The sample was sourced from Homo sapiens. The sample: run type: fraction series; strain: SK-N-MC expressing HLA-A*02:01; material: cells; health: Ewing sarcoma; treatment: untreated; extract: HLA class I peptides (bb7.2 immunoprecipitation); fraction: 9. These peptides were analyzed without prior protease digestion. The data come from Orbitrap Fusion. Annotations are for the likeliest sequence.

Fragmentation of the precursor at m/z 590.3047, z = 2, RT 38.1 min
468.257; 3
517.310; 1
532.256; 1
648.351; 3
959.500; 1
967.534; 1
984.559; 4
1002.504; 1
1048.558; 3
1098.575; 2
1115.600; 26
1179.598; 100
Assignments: 648.351 -> y5 | 532.256 -> b4 | 959.500 -> y8-CH4SO | 468.257 -> b4-CH4SO | 1179.598 -> p
Proposed sequence: RM[+15.9949]IDIQTRM [60%]
Precursor neutral mass: 1178.595 Da